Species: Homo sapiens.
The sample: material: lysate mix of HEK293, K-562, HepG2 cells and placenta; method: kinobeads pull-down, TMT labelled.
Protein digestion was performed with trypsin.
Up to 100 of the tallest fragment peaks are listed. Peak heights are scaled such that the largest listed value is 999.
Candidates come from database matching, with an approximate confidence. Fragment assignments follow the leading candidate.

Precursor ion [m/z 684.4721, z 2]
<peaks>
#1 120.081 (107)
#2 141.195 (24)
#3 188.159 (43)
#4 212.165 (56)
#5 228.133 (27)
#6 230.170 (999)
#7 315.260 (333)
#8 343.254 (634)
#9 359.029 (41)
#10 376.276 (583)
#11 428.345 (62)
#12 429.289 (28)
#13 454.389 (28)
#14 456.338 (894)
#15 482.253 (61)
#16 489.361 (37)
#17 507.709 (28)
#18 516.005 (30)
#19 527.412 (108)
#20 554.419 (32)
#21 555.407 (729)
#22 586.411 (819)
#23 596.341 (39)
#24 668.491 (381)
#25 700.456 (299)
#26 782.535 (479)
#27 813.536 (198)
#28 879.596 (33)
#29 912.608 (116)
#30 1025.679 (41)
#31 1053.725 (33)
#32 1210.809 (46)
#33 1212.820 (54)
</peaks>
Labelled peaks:
y1	376.276
y2	489.361
y3	586.411
y4	700.456
y5	813.536
y6	912.608
b1	343.254
b2	456.338
b3	555.407
b4	668.491
b5	782.535
a1	315.260
a2	428.345
a3	527.412
int(LN)	228.133
intact tag	230.170
Hits:
1. [TMT6plex]-LLVLNPIK[TMT6plex] 99%
Modifications: a TMT 6/10/11-plex tag on the N-terminus and a TMT 6/10/11-plex tag on K8 | Elemental formula: C60[13C]8H120N12[15N]2O14 | Monoisotopic mass: 1366.9318 Da | Share of listed intensity explained: 90% | Bond coverage: 7 of 7 | Protein's organism: Homo sapiens